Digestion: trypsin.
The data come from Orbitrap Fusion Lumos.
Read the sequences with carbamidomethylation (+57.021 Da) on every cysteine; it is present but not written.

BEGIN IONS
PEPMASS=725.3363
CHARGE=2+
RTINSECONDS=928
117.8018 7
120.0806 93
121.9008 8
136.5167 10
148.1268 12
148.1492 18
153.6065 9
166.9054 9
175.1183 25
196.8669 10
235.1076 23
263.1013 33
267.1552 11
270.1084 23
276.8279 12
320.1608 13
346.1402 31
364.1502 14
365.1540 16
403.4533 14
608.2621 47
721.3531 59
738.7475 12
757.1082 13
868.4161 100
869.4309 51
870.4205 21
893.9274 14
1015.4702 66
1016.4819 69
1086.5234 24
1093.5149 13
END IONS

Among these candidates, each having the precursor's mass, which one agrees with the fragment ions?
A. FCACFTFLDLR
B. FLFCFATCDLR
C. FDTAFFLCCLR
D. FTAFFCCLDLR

Choose C, FDTAFFLCCLR. Counting the matched b and y ions gives 1 for A, 1 for B, 8 for C and 2 for D.

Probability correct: 0.99
Ion assignments:
* 120.0806 = F immonium
* 175.1183 = y1
* 235.1076 = a2
* 263.1013 = b2
* 320.1608 = internal TAF
* 346.1402 = b3-H2O
* 364.1502 = b3
* 608.2621 = y4
* 721.3531 = y5
* 868.4161 = y6
* 1015.4702 = y7
* 1016.4819 = y7 13C
* 1086.5234 = y8